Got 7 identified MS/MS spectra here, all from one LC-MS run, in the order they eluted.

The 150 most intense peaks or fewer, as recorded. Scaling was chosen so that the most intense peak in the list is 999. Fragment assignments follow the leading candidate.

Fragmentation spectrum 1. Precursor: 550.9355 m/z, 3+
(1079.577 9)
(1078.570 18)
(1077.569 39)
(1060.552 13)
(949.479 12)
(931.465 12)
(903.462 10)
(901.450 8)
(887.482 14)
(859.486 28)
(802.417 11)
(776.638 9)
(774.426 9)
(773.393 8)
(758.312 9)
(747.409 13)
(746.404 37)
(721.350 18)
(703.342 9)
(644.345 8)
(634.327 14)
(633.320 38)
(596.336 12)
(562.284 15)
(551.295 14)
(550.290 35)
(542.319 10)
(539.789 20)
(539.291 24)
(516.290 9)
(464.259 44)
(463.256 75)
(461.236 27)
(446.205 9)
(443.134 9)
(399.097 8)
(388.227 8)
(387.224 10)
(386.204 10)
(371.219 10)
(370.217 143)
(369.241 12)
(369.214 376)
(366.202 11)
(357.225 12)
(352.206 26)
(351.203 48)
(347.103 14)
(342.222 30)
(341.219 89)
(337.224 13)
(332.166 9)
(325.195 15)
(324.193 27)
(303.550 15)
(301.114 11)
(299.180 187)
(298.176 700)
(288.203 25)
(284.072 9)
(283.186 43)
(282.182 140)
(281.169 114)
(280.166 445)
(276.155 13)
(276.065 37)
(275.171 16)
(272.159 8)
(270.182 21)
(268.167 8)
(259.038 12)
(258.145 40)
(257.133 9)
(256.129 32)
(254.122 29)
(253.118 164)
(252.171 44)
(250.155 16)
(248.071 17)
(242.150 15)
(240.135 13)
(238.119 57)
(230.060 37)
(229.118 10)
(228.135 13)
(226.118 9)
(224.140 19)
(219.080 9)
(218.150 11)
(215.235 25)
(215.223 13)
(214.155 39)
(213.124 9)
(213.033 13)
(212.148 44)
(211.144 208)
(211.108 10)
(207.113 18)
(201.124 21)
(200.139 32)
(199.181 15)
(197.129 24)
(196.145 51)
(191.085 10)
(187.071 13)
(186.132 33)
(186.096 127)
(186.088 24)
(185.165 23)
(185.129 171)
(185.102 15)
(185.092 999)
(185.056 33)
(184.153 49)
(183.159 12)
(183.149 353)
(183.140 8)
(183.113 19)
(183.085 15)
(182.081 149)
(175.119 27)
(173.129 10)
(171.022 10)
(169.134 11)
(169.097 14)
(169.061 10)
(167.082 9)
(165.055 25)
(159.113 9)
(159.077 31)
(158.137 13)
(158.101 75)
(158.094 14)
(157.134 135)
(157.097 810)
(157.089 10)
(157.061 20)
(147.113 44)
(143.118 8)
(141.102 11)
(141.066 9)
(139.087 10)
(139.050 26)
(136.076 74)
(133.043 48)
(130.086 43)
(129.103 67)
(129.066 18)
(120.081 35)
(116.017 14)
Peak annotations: 129.103 = y1-H2O | 130.086 = y1-NH3 | 133.043 = a1 | 136.076 = Imm-Y | 147.113 = y1 | 248.071 = a2 | 258.145 = y2-H2O | 276.065 = b2 | 276.155 = y2 | 347.103 = b3 | 386.204 = y3-H2O | 443.134 = b4-H2O | 461.236 = y4 | 539.291 = y9^2 | 539.789 = y9^2 iso1 | 644.345 = y11-NH3^2 | 703.342 = y6-H2O | 721.350 = y6 | 1060.552 = y9-NH3 | 1077.569 = y9 | 1078.570 = y9 iso1 | 1079.577 = y9 iso2
Ranked matches: {"C[Carbamidomethyl]DANISLRPYGQEK": "fairly confident"}

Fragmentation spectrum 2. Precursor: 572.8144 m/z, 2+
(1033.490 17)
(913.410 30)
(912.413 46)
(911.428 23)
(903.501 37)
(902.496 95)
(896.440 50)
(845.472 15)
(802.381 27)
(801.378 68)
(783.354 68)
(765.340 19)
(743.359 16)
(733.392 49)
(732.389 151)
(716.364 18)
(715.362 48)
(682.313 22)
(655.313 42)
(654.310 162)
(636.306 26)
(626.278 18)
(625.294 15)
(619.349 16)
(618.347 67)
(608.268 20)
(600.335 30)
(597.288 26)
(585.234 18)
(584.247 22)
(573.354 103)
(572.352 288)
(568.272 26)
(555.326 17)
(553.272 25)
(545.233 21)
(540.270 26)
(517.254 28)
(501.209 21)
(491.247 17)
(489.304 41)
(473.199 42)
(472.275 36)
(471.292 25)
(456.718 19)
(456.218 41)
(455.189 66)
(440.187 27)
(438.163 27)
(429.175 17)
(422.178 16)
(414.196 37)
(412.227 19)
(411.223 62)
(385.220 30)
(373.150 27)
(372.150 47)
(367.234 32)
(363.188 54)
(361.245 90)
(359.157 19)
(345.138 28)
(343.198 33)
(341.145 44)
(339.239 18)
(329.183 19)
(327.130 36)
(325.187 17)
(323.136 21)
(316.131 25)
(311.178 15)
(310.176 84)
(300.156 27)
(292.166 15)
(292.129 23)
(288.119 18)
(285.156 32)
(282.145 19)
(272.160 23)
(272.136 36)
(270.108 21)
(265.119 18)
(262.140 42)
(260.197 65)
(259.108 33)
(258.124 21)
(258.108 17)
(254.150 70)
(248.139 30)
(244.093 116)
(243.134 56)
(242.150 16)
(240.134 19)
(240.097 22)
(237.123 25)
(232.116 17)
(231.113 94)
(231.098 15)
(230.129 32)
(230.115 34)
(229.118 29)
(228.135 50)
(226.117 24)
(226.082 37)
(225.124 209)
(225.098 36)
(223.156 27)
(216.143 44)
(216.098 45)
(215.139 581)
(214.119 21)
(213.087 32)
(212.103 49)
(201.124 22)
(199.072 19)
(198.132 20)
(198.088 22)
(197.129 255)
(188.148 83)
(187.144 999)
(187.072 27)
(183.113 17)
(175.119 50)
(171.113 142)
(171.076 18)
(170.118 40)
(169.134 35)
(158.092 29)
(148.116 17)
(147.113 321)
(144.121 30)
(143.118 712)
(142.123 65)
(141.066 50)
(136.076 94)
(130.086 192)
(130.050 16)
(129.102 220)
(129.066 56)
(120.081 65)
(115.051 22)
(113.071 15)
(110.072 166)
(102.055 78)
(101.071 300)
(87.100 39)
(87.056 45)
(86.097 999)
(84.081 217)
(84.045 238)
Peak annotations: 84.045 = Imm-E-H2O | 84.081 = Imm-K-NH3 | 86.097 = Imm-L/I | 87.056 = Imm-N | 87.100 = Imm-L/I iso1 | 101.071 = Imm-Q | 102.055 = a1 | 129.102 = y1-H2O | 130.086 = y1-NH3 | 147.113 = y1 | 148.116 = y1 iso1 | 215.139 = a2 | 216.143 = a2 iso1 | 225.124 = b2-H2O | 243.134 = b2 | 260.197 = y2 | 272.160 = a3 | 282.145 = b3-H2O | 285.156 = int(GLN) | 300.156 = b3 | 325.187 = int(QTI-H2O) | 341.145 = int(EQT-H2O) | 343.198 = int(QTI) | 359.157 = int(EQT) | 361.245 = y3 | 372.150 = int(NEQ) | 414.196 = int(GLNE) | 471.292 = y4-H2O | 472.275 = y4-NH3 | 473.199 = int(NEQT) | 489.304 = y4 | 600.335 = y5-H2O | 618.347 = y5 | 619.349 = y5 iso1 | 715.362 = y6-NH3 | 716.364 = y6-NH3 iso1 | 732.389 = y6 | 733.392 = y6 iso1 | 845.472 = y7 | 902.496 = y8 | 903.501 = y8 iso1
Ranked matches: {"ELGLNEQTIK": "confident"}

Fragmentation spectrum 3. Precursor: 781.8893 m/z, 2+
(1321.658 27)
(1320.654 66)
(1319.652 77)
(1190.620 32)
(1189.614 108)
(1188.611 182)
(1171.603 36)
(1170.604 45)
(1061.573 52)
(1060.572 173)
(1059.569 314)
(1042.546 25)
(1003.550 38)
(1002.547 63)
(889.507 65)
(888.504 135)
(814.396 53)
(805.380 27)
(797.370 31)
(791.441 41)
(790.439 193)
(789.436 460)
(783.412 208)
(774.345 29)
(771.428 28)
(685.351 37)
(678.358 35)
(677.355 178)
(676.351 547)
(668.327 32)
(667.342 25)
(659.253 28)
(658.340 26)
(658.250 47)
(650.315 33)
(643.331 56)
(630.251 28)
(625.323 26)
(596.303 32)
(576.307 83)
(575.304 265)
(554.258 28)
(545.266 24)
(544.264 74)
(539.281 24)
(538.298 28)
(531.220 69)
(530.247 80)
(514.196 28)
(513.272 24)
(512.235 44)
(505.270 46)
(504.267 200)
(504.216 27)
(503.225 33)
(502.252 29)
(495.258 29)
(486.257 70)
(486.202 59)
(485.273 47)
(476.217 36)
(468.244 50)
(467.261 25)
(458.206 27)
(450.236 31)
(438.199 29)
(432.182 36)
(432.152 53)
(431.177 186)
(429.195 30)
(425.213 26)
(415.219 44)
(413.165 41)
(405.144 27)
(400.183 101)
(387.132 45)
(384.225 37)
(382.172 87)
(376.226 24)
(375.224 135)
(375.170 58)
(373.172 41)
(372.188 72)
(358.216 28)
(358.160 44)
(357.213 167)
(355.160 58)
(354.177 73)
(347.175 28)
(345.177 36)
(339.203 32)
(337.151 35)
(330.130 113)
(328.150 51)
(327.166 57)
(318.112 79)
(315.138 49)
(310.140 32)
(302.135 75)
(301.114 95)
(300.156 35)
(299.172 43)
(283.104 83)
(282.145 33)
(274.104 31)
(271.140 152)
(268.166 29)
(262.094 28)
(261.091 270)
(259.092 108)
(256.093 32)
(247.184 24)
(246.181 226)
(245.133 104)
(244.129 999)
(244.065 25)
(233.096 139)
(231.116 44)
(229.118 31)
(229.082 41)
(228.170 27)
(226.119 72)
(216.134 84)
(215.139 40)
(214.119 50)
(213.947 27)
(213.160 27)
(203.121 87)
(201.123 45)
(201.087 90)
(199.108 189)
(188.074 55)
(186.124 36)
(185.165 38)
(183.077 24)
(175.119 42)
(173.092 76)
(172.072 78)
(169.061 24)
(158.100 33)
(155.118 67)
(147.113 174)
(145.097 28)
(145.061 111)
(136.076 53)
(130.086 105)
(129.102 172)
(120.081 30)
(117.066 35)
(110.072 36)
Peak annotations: 117.066 = a2 | 129.102 = y1-H2O | 130.086 = y1-NH3 | 145.061 = b2 | 145.097 = int(TA-CO) | 147.113 = y1 | 172.072 = int(GN) | 173.092 = int(TA) | 183.077 = int(AE-H2O) | 185.165 = int(VI-CO) | 186.124 = int(NV-CO) | 201.087 = int(AE) | 201.123 = int(EV-CO) | 203.121 = int(VM-CO) | 213.160 = int(VI) | 214.119 = int(NV) | 215.139 = int(IT) | 216.134 = a3 | 226.119 = b3-H2O | 228.170 = y2-H2O | 229.118 = int(EV) | 231.116 = int(VM) | 233.096 = int(ME-CO) | 244.129 = b3 | 245.133 = b3 iso1 | 246.181 = y2 | 247.184 = y2 iso1 | 259.092 = int(EE) | 261.091 = int(ME) | 262.094 = int(ME) iso1 | 271.140 = int(GNV) | 283.104 = int(EGN-H2O) | 301.114 = int(EGN) | 302.135 = int(TAE) | 318.112 = int(MEG) | 330.130 = int(AEE) | 347.175 = a4 | 357.213 = y3-H2O | 358.160 = int(EEV) | 358.216 = y3-H2O iso1 | 375.170 = b4 | 375.224 = y3 | 376.226 = y3 iso1 | 384.225 = int(GNVI) | 400.183 = int(EGNV) | 415.219 = int(ITAE) | 429.195 = int(AEEV) | 431.177 = int(TAEE) | 432.152 = int(MEGN) | 432.182 = int(TAEE) iso1 | 476.217 = a5 | 486.202 = b5-H2O | 486.257 = y4-H2O | 504.216 = b5 | 504.267 = y4 | 505.270 = y4 iso1 | 575.304 = y5 | 576.307 = y5 iso1 | 658.250 = b7-NH3 | 658.340 = y6-H2O | 659.253 = b7-NH3 iso1 | 676.351 = y6 | 677.355 = y6 iso1 | 678.358 = y6 iso2 | 771.428 = y7-H2O | 774.345 = b8 | 789.436 = y7 | 790.439 = y7 iso1 | 791.441 = y7 iso2 | 888.504 = y8 | 889.507 = y8 iso1 | 1002.547 = y9 | 1003.550 = y9 iso1 | 1042.546 = y10-NH3 | 1059.569 = y10 | 1060.572 = y10 iso1 | 1061.573 = y10 iso2 | 1170.604 = y11-H2O | 1171.603 = y11-H2O iso1 | 1188.611 = y11 | 1189.614 = y11 iso1 | 1190.620 = y11 iso2 | 1319.652 = y12 | 1320.654 = y12 iso1 | 1321.658 = y12 iso2
Ranked matches: {"SGVMEGNVITAEEVK": "confident"}

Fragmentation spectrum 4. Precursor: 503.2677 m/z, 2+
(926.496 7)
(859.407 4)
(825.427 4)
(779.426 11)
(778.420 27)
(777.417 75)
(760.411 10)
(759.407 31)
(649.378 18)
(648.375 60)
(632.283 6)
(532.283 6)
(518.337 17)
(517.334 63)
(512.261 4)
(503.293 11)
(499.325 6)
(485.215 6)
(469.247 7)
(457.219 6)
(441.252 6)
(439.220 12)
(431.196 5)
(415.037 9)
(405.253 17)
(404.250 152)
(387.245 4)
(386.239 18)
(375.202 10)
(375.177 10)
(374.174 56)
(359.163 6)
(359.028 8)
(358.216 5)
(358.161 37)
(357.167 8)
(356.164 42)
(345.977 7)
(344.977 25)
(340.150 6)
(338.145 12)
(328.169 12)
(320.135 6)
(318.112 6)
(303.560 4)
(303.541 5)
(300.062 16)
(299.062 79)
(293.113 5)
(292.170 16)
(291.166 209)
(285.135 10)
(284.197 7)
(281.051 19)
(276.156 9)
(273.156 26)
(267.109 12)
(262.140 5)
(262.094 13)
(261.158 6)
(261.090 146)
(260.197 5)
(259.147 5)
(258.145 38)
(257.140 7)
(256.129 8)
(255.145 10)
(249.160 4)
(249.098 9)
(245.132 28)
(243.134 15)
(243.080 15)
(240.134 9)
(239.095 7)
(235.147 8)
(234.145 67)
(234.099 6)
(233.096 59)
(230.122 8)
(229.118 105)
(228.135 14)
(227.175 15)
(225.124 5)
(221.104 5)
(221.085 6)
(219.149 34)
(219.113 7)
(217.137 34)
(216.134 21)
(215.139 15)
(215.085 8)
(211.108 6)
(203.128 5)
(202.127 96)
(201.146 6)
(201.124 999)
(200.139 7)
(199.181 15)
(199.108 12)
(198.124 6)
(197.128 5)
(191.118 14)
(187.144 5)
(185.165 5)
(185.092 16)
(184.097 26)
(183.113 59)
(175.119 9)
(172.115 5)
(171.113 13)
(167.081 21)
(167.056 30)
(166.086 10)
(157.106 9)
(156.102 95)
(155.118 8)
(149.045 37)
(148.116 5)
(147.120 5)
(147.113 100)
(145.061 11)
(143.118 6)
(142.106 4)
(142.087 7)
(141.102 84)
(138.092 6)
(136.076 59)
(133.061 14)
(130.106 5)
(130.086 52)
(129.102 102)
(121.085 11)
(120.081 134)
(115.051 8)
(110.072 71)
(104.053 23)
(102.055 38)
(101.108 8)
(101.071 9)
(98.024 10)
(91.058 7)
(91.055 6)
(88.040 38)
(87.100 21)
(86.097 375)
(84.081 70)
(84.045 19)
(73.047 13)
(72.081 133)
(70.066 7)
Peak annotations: 84.045 = Imm-E-H2O | 84.081 = Imm-K-NH3 | 86.097 = Imm-L/I | 87.100 = Imm-L/I iso1 | 88.040 = a1 | 101.108 = Imm-K | 102.055 = Imm-E | 104.053 = Imm-M | 129.102 = y1-H2O | 130.086 = y1-NH3 | 130.106 = y1-H2O iso1 | 143.118 = int(LG-CO) | 145.061 = int(GS) | 147.113 = y1 | 148.116 = y1 iso1 | 171.113 = int(LG) | 199.181 = int(LL-CO) | 201.124 = a2 | 202.127 = a2 iso1 | 203.128 = a2 iso2 | 211.108 = b2-H2O | 215.139 = int(IE-CO) | 216.134 = y2-H2O | 217.137 = int(ML-CO) | 225.124 = int(IE-H2O) | 227.175 = int(LL) | 229.118 = b2 | 230.122 = b2 iso1 | 233.096 = int(EM-CO) | 234.099 = int(EM-CO) iso1 | 234.145 = y2 | 235.147 = y2 iso1 | 240.134 = int(LGS-H2O) | 243.080 = int(EM-H2O) | 243.134 = int(IE) | 245.132 = int(ML) | 258.145 = int(LGS) | 259.147 = int(LGS) iso1 | 261.090 = int(EM) | 262.094 = int(EM) iso1 | 273.156 = y3-H2O | 284.197 = int(LLG) | 291.166 = y3 | 292.170 = y3 iso1 | 340.150 = b3-H2O | 356.164 = int(IEM-H2O) | 357.167 = int(IEM-H2O) iso1 | 358.161 = b3 | 358.216 = int(MLL) | 359.163 = b3 iso1 | 374.174 = int(IEM) | 375.177 = int(IEM) iso1 | 386.239 = y4-H2O | 387.245 = y4-H2O iso1 | 404.250 = y4 | 405.253 = y4 iso1 | 499.325 = y5-H2O | 517.334 = y5 | 518.337 = y5 iso1 | 648.375 = y6 | 649.378 = y6 iso1 | 759.407 = y7-H2O | 760.411 = y7-H2O iso1 | 777.417 = y7 | 778.420 = y7 iso1 | 779.426 = y7 iso2
Ranked matches: {"DIEMLLGSK": "confident"}

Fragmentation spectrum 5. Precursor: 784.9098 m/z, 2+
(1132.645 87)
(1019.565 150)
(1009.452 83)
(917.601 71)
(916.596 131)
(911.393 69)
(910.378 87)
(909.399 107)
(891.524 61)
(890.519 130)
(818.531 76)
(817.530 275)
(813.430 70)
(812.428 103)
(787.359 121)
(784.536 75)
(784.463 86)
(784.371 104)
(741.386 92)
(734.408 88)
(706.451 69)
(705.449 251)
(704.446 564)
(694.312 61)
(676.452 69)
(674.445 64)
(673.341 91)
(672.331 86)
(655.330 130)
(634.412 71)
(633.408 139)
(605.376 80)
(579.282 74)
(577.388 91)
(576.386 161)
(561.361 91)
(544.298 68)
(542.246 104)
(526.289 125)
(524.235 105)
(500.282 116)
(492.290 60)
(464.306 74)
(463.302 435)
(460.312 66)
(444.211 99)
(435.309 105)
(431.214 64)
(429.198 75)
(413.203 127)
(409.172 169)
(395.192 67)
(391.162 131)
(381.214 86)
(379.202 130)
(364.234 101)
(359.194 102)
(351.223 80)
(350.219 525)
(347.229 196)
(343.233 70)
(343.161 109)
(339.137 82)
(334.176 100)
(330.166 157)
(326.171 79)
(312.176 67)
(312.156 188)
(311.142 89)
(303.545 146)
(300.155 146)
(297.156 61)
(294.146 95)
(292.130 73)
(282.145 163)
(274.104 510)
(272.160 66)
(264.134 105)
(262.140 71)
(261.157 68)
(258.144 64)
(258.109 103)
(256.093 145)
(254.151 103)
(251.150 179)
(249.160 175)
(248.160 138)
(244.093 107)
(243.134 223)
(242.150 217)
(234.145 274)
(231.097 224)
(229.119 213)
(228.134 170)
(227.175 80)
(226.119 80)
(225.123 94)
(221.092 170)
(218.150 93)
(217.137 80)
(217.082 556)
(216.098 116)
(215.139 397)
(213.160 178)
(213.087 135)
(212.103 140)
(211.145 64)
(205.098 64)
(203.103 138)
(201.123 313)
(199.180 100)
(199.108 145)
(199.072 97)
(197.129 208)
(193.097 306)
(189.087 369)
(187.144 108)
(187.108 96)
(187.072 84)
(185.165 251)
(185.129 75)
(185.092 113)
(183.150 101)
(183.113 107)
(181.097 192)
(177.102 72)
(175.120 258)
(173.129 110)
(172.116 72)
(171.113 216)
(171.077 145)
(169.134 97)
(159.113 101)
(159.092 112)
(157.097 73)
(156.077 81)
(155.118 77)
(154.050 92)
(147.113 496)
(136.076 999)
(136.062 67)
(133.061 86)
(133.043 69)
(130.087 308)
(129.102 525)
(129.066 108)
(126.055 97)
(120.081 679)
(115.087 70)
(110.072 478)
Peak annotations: 129.102 = y1-H2O | 130.087 = y1-NH3 | 136.076 = Imm-Y | 147.113 = y1 | 189.087 = a2 | 199.072 = b2-H2O | 217.082 = b2 | 234.145 = y2 | 256.093 = b3-H2O | 274.104 = b3 | 312.156 = int(LES-H2O) | 330.166 = int(LES) | 334.176 = int(GYL) | 347.229 = y3 | 431.214 = int(SELT) | 460.312 = y4 | 561.361 = y5 | 674.445 = y6 | 741.386 = y13^2 | 890.519 = y8 | 891.524 = y8 iso1 | 1019.565 = y9 | 1132.645 = y10
Ranked matches: {"SEGYLESELTIISK": "confident"}

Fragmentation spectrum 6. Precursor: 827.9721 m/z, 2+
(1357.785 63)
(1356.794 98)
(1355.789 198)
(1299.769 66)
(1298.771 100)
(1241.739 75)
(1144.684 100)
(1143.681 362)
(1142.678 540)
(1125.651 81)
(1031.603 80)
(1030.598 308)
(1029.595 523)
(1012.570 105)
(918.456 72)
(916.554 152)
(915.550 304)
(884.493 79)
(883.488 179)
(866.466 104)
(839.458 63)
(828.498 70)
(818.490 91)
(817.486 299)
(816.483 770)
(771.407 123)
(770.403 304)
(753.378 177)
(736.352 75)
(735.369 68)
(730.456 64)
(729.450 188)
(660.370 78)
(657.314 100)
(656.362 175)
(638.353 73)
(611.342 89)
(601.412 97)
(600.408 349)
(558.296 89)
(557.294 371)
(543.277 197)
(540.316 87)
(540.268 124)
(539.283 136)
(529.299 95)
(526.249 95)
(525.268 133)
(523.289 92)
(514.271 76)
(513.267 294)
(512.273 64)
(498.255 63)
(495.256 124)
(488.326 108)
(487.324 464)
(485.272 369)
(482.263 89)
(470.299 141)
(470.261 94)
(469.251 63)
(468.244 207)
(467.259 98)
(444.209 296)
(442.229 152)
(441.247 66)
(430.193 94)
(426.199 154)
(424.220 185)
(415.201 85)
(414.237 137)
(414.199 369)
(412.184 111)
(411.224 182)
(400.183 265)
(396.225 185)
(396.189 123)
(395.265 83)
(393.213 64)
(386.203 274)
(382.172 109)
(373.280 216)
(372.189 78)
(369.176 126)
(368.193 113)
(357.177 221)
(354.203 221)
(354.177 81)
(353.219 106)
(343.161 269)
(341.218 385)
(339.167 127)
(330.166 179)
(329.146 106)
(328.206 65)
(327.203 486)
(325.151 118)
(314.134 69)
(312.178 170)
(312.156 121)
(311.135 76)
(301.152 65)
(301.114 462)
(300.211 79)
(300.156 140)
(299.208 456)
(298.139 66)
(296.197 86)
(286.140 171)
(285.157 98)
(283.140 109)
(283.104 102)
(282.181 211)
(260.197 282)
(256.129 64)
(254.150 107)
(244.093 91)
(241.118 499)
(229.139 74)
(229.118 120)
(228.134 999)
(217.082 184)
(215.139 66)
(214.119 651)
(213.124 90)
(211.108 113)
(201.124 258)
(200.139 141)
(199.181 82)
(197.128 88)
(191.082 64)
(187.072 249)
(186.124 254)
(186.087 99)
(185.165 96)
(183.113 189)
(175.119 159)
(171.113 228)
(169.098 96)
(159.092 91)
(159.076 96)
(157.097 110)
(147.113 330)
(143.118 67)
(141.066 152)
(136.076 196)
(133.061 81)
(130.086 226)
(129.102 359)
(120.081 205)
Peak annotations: 129.102 = y1-H2O | 130.086 = y1-NH3 | 147.113 = y1 | 159.076 = a2 | 187.072 = b2 | 214.119 = int(GGV) | 228.134 = int(IGG) | 229.139 = int(IGG) iso1 | 260.197 = y2 | 283.140 = int(NVS-H2O) | 286.140 = int(DIG) | 300.156 = b3 | 301.152 = int(NVS) | 312.156 = int(SEL-H2O) | 327.203 = int(VLN) | 328.206 = int(VLN) iso1 | 330.166 = int(SEL) | 339.167 = b4-H2O | 341.218 = int(LNL) | 343.161 = int(DIGG) | 357.177 = b4 | 373.280 = y3 | 386.203 = a5 | 396.189 = b5-H2O | 414.199 = b5 | 414.237 = int(LNVS) | 415.201 = b5 iso1 | 430.193 = int(NVSE) | 444.209 = int(SELN) | 470.261 = int(ELNL) | 470.299 = y4-NH3 | 485.272 = a6 | 487.324 = y4 | 488.326 = y4 iso1 | 495.256 = b6-H2O | 513.267 = b6 | 514.271 = b6 iso1 | 600.408 = y5 | 601.412 = y5 iso1 | 729.450 = y6 | 730.456 = y6 iso1 | 816.483 = y7 | 817.486 = y7 iso1 | 818.490 = y7 iso2 | 839.458 = b9 | 915.550 = y8 | 916.554 = y8 iso1 | 1012.570 = y9-NH3 | 1029.595 = y9 | 1030.598 = y9 iso1 | 1031.603 = y9 iso2 | 1125.651 = y10-NH3 | 1142.678 = y10 | 1143.681 = y10 iso1 | 1144.684 = y10 iso2 | 1241.739 = y11 | 1298.771 = y12 | 1299.769 = y12 iso1 | 1355.789 = y13 | 1356.794 = y13 iso1
Ranked matches: {"ADIGGVLNVSELNLIK": "confident"}

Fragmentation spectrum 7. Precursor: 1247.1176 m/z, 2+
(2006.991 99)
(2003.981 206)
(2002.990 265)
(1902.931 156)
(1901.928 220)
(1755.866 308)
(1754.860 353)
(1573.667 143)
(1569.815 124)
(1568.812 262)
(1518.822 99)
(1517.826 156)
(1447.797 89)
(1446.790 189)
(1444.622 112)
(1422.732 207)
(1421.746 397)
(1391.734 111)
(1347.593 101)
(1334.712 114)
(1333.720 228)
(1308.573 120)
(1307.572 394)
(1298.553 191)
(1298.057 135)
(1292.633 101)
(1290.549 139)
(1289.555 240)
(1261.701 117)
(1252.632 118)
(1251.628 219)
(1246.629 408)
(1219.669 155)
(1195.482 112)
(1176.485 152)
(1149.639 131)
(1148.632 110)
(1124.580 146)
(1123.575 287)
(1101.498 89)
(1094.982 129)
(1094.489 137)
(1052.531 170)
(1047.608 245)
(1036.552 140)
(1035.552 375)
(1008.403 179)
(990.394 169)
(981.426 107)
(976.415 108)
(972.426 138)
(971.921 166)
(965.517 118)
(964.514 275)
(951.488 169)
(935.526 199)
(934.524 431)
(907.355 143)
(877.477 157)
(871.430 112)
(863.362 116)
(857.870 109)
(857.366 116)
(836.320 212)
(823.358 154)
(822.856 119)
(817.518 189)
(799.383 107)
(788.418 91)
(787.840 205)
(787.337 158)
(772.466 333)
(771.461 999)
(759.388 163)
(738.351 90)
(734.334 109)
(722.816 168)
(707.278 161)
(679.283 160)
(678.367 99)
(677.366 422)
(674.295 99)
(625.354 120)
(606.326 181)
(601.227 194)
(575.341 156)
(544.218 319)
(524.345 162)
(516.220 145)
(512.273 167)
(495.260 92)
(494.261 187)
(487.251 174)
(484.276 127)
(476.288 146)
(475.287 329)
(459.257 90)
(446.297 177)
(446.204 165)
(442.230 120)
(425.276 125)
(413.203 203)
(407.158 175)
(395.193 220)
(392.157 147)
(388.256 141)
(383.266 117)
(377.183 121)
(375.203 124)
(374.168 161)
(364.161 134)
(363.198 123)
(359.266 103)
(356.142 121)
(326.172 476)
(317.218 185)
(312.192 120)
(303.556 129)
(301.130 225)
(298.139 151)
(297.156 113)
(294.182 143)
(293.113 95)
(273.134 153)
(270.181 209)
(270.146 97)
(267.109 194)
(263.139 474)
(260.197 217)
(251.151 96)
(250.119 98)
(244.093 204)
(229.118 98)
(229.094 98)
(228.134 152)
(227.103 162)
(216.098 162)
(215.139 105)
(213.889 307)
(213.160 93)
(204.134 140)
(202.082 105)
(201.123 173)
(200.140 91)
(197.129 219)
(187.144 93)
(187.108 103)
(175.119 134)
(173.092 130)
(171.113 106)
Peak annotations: 173.092 = b2 | 187.108 = y2-NH3 | 204.134 = y2 | 317.218 = y3 | 374.168 = b4 | 388.256 = y4 | 459.257 = a5 | 475.287 = y5 | 476.288 = y5 iso1 | 487.251 = b5 | 606.326 = y6 | 677.366 = y7 | 678.367 = y7 iso1 | 877.477 = y9 | 964.514 = y10 | 965.517 = y10 iso1 | 976.415 = b9 | 1035.552 = y11 | 1036.552 = y11 iso1 | 1148.632 = y12 | 1149.639 = y12 iso1 | 1219.669 = y13 | 1333.720 = y14 | 1334.712 = y14 iso1 | 1446.790 = y15 | 1447.797 = y15 iso1 | 1517.826 = y16 | 1518.822 = y16 iso1 | 2006.991 = y20
Ranked matches: {"ATSNIC[Carbamidomethyl]SNQALNALASSIAMSALGK": "fairly confident"}

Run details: Species: Staphylococcus aureus. Cells were lysed with lysostaphin and deoxycholate, reduced with TCEP, alkylated with chloroacetamide, precipitated with chloroform-methanol, digested with trypsin and desalted on C18. Analysis was by nanoLC reversed-phase C18 on a Q Exactive HF-X with nano-ESI. Conditions of this sample: strain: SA191REV (sequence type 239); material: cells; medium: LB. Proteins were cut into peptides with trypsin.